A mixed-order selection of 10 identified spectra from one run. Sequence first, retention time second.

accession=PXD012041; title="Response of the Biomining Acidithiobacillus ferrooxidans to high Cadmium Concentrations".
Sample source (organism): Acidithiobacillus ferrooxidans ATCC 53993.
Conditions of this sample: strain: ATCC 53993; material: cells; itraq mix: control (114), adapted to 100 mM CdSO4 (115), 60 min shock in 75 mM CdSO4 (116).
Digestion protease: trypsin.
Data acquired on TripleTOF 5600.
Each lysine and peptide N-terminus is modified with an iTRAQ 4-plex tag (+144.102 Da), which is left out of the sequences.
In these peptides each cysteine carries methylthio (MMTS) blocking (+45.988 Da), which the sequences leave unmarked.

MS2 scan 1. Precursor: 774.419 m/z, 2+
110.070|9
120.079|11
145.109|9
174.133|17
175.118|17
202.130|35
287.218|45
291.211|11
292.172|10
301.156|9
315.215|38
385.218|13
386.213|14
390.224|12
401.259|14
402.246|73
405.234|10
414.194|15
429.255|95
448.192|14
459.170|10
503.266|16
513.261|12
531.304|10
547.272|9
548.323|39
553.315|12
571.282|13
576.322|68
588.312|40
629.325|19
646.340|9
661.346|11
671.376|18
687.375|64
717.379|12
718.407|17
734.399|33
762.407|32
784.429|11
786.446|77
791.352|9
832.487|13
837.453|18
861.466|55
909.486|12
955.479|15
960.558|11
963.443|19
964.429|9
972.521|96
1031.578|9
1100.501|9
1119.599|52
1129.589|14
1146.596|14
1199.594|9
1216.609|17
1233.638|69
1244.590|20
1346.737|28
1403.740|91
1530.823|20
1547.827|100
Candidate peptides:
1) GINFWVVADNIR 99%
Matched peaks:
| m/z | ion |
|---|---|
| 120.079 | immonium F |
| 145.109 | intact tag |
| 174.133 | a1 |
| 175.118 | y1 |
| 202.130 | b1 |
| 287.218 | a2 |
| 315.215 | b2 |
| 385.218 | y3-NH3 |
| 401.259 | a3 |
| 402.246 | y3 |
| 429.255 | b3 |
| 571.282 | y5-NH3 |
| 576.322 | b4 |
| 588.312 | y5 |
| 687.375 | y6 |
| 762.407 | b5 |
| 786.446 | y7 |
| 861.466 | b6 |
| 960.558 | b7 |
| 972.521 | y8 |
| 1031.578 | b8 |
| 1119.599 | y9 |
| 1129.589 | b9-NH3 |
| 1146.596 | b9 |
| 1216.609 | y10-NH3 |
| 1233.638 | y10 |
| 1346.737 | y11 |
RT (min): 138.2

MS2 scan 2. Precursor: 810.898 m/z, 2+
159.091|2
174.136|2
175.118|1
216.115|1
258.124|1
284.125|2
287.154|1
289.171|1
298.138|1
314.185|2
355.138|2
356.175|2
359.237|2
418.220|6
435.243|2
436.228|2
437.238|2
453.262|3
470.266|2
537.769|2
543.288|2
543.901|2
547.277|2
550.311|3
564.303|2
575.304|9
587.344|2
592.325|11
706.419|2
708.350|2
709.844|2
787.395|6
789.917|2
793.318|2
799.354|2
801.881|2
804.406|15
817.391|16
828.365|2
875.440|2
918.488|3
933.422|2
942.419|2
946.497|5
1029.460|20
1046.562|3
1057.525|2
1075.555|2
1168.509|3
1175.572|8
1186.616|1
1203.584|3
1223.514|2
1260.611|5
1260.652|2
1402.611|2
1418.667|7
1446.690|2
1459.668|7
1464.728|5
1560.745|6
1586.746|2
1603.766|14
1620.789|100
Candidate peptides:
1) GSFRPDAAQEGWR 99%
Matched peaks:
| m/z | ion |
|---|---|
| 159.091 | immonium W |
| 174.136 | a1 |
| 175.118 | y1 |
| 418.220 | y3 |
| 436.228 | b3 |
| 537.769 | b9 2+ |
| 575.304 | b4-NH3 |
| 592.325 | b4 |
| 787.395 | b6-NH3 |
| 801.881 | precursor-H2O 2+ |
| 804.406 | b6 |
| 817.391 | y7 |
| 875.440 | b7 |
| 918.488 | a8 |
| 946.497 | b8 |
| 1029.460 | y9 |
| 1057.525 | b9-NH3 |
| 1203.584 | b10 |
| 1260.611 | b11 |
| 1446.690 | b12 |
| 1620.789 | precursor |
RT (min): 54.8

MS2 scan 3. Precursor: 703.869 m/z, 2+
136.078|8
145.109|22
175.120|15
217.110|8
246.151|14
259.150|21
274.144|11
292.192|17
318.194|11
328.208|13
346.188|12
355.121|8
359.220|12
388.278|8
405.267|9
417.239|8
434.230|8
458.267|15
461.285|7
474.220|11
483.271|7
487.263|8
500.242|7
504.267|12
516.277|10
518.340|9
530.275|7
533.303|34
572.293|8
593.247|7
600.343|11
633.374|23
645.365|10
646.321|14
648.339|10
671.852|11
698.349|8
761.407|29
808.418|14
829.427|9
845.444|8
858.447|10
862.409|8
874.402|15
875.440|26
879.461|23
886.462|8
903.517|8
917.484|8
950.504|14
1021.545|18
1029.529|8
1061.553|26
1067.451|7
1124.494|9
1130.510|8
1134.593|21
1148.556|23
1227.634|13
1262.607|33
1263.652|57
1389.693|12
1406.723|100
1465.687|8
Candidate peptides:
1) NSWNLDVSATR 90%
Matched peaks:
| m/z | ion |
|---|---|
| 145.109 | intact tag |
| 175.120 | y1 |
| 259.150 | b1 |
| 318.194 | a2 |
| 346.188 | b2 |
| 434.230 | y4 |
| 504.267 | a3 |
| 516.277 | y5-NH3 |
| 533.303 | y5 |
| 648.339 | y6 |
| 761.407 | y7 |
| 858.447 | y8-NH3 |
| 874.402 | b6 |
| 1061.553 | y9 |
| 1148.556 | y10 |
RT (min): 72.3

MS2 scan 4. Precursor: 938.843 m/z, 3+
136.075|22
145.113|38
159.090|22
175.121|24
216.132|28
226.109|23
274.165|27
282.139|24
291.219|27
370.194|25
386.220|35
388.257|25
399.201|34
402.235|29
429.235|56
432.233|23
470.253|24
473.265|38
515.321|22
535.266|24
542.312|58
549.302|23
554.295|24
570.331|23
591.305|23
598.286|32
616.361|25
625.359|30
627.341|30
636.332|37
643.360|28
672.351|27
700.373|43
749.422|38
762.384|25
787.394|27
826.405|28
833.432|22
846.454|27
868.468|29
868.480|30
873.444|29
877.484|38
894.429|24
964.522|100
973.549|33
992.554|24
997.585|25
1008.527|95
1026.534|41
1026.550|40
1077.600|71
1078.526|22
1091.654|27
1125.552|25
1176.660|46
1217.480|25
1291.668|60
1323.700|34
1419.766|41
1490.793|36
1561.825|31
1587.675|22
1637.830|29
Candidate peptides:
1) FHITGPAASVQAAQDVLSQLYAQVR 99%
Matched peaks:
| m/z | ion |
|---|---|
| 136.075 | immonium Y |
| 175.121 | y1 |
| 429.235 | b2 |
| 470.253 | b8 2+ |
| 542.312 | b3 |
| 554.295 | int PAASVQ |
| 625.359 | b4-H2O |
| 627.341 | b11 2+ |
| 643.360 | b4 |
| 749.422 | y6 |
| 868.480 | b7 |
| 877.484 | y7 |
| 964.522 | y8 |
| 1008.527 | b9-H2O |
| 1026.550 | b9 |
| 1077.600 | y9 |
| 1176.660 | y10 |
| 1419.766 | y12 |
| 1490.793 | y13 |
| 1561.825 | y14 |
RT (min): 177.4

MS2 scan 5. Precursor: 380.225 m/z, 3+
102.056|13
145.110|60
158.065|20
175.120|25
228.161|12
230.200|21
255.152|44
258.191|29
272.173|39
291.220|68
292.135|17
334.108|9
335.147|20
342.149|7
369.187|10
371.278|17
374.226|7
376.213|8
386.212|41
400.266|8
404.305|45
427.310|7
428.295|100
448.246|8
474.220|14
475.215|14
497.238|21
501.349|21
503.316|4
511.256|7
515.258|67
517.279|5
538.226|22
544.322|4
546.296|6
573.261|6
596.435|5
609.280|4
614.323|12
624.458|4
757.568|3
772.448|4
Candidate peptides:
1) ILGPVENPR 99%
Matched peaks:
| m/z | ion |
|---|---|
| 102.056 | immonium E |
| 145.110 | intact tag |
| 175.120 | y1 |
| 230.200 | a1 |
| 258.191 | b1 |
| 272.173 | y2 |
| 369.187 | y3-NH3 |
| 371.278 | b2 |
| 374.226 | precursor-H2O 3+ |
| 386.212 | y3 |
| 428.295 | b3 |
| 497.238 | y4-H2O |
| 515.258 | y4 |
| 614.323 | y5 |
RT (min): 61.3

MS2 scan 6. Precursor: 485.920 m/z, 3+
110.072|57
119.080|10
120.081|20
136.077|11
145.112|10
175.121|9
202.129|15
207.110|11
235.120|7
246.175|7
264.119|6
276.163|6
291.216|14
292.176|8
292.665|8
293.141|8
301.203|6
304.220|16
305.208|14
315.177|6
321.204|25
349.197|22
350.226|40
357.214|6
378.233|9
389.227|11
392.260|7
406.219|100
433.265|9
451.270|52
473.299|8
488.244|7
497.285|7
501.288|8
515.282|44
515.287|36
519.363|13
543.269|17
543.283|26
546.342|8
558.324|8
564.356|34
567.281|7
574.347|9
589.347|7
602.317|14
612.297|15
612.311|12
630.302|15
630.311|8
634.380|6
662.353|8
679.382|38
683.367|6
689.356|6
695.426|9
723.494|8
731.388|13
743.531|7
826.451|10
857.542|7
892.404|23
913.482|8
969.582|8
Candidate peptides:
1) GFGFITPEDGK 90%
Matched peaks:
| m/z | ion |
|---|---|
| 120.081 | immonium F |
| 202.129 | b1 |
| 291.216 | y1 |
| 321.204 | a2 |
| 349.197 | b2 |
| 406.219 | b3 |
| 689.356 | y5 |
RT (min): 76.2

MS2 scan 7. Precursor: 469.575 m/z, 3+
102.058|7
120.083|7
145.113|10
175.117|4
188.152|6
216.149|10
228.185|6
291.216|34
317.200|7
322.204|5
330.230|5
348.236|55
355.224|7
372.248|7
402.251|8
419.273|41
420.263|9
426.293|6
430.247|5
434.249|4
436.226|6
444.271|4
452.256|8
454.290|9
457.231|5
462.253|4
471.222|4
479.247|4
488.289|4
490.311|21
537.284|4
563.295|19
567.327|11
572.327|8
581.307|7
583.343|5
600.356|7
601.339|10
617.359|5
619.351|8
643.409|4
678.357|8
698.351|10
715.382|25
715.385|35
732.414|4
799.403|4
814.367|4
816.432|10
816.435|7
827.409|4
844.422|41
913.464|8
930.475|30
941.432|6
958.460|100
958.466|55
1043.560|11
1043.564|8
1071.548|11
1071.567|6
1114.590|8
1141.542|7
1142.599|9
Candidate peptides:
1) ATYTMQFEK 99%
Matched peaks:
| m/z | ion |
|---|---|
| 120.083 | immonium F |
| 188.152 | a1 |
| 216.149 | b1 |
| 291.216 | y1 |
| 317.200 | b2 |
| 402.251 | y2-H2O |
| 420.263 | y2 |
| 452.256 | a3 |
| 462.253 | b3-H2O |
| 563.295 | b4-H2O |
| 567.327 | y3 |
| 581.307 | b4 |
| 678.357 | y4-NH3 |
RT (min): 66.4

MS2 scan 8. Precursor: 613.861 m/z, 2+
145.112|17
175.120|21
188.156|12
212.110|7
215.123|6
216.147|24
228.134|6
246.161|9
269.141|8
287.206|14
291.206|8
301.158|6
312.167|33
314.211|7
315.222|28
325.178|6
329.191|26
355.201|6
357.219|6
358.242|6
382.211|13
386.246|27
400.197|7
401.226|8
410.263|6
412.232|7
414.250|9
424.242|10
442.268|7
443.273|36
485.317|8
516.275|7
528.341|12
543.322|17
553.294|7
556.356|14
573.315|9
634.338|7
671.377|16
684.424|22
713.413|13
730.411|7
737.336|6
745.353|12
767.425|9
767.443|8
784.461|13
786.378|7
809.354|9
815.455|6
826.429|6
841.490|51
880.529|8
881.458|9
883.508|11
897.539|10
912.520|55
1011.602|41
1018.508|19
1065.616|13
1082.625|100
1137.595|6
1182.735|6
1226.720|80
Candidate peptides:
1) AVAGLQTIPGR 99%
Matched peaks:
| m/z | ion |
|---|---|
| 175.120 | y1 |
| 216.147 | b1 |
| 228.134 | int VAG |
| 312.167 | y3-NH3 |
| 329.191 | y3 |
| 386.246 | b3 |
| 443.273 | b4 |
| 543.322 | y5 |
| 556.356 | b5 |
| 671.377 | y6 |
| 684.424 | b6 |
| 767.443 | b7-H2O |
| 784.461 | y7 |
| 841.490 | y8 |
| 880.529 | b8-H2O |
| 912.520 | y9 |
| 1011.602 | y10 |
RT (min): 65.2

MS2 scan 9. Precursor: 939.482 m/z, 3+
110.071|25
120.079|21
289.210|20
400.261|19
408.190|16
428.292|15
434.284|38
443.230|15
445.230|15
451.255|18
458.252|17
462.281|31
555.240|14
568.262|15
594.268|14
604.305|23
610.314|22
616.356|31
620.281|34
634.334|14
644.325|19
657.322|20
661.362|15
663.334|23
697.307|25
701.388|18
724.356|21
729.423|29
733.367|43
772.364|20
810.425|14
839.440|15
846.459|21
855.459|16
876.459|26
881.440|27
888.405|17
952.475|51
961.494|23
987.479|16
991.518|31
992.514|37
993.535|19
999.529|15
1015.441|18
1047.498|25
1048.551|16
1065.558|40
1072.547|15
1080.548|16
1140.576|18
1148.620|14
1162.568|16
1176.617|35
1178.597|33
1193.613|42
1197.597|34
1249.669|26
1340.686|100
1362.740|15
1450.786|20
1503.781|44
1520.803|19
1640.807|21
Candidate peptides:
1) LGFPGLFDGQHYFQLAALSNGYTR 99%
Matched peaks:
| m/z | ion |
|---|---|
| 110.071 | immonium H |
| 120.079 | immonium F |
| 434.284 | a3 |
| 462.281 | b3 |
| 616.356 | b5 |
| 729.423 | b6 |
| 881.440 | y8 |
| 952.475 | y9 |
| 991.518 | b8 |
| 992.514 | b8 13C |
| 1048.551 | b9 |
| 1065.558 | y10 |
| 1148.620 | a10 |
| 1176.617 | b10 |
| 1193.613 | y11 |
| 1340.686 | y12 |
| 1640.807 | y14 |
RT (min): 170.0

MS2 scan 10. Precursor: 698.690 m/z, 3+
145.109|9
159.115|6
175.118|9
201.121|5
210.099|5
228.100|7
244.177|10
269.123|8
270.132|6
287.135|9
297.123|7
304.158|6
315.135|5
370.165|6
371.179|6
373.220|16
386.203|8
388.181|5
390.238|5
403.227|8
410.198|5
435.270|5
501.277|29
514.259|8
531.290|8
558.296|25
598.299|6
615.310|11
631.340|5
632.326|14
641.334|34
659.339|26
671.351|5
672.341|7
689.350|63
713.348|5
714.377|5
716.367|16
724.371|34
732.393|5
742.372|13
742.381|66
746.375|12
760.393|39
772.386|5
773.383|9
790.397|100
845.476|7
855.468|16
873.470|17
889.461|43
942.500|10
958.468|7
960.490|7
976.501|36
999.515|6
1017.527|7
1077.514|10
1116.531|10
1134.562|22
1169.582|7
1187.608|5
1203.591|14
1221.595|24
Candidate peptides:
1) VEQGTTLSGTSVTGTQVER 99%
Matched peaks:
| m/z | ion |
|---|---|
| 145.109 | intact tag |
| 175.118 | y1 |
| 201.121 | int LS |
| 244.177 | b1 |
| 287.135 | y2-NH3 |
| 304.158 | y2 |
| 373.220 | b2 |
| 386.203 | y3-NH3 |
| 388.181 | int QGTT |
| 403.227 | y3 |
| 501.277 | b3 |
| 514.259 | y4-NH3 |
| 531.290 | y4 |
| 558.296 | b4 |
| 615.310 | y5-NH3 |
| 632.326 | y5 |
| 641.334 | b5-H2O |
| 659.339 | b5 |
| 671.351 | y6-H2O |
| 672.341 | y6-NH3 |
| 689.350 | y6 |
| 732.393 | a6 |
| 742.381 | b6-H2O |
| 760.393 | b6 |
| 772.386 | y7-H2O |
| 773.383 | y7-NH3 |
| 790.397 | y7 |
| 845.476 | a7 |
| 855.468 | b7-H2O |
| 873.470 | b7 |
| 889.461 | y8 |
| 942.500 | b8-H2O |
| 960.490 | b8 |
| 976.501 | y9 |
| 999.515 | b9-H2O |
| 1017.527 | b9 |
| 1134.562 | y11 |
| 1187.608 | b11-H2O |
| 1203.591 | y12-H2O |
| 1221.595 | y12 |
RT (min): 62.5